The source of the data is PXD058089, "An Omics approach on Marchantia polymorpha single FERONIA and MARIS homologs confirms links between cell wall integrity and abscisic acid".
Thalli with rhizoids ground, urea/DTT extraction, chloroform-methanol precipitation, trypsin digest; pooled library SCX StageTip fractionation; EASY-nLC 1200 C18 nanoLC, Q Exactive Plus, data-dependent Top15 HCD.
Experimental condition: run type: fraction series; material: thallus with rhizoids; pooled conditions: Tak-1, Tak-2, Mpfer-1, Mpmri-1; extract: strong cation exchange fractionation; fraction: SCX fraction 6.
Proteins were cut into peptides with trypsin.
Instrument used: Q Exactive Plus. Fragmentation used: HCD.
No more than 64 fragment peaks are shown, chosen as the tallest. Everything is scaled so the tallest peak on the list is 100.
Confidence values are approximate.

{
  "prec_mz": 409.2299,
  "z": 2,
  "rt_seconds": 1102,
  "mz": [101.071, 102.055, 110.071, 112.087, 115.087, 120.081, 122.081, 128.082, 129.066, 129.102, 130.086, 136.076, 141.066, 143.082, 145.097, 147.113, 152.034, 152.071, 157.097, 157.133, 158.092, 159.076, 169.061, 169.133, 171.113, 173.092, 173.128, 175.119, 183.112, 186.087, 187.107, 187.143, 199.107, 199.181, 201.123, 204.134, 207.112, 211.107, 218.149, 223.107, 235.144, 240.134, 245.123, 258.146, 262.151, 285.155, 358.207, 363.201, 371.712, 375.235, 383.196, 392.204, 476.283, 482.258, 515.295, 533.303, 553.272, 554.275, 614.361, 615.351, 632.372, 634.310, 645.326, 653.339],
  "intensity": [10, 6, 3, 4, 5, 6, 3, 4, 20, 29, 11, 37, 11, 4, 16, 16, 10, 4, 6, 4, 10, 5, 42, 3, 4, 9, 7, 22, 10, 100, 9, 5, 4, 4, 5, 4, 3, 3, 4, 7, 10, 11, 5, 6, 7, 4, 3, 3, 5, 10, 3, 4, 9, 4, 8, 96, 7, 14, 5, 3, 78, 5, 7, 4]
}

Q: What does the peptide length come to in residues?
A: Residues: 8.

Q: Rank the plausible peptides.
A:
1. GQVGTLSR (0.99)

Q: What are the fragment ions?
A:
175.119 y1
262.151 y2
375.235 y3
476.283 y4
533.303 y5
632.372 y6
186.087 b2
285.155 b3
245.123 y2-NH3
358.207 y3-NH3
515.295 y5-H2O
614.361 y6-H2O
615.351 y6-NH3
371.712 y7-H2O++
169.061 b2-NH3
158.092 a2
129.102 internal VG-CO
141.066 internal GT-H2O
157.097 internal VG
159.076 internal GT
173.128 internal LS-CO
183.112 internal LS-H2O
201.123 internal LS
240.134 internal VGT-H2O
258.146 internal VGT
101.071 imm. Q
112.087 imm. R-NH3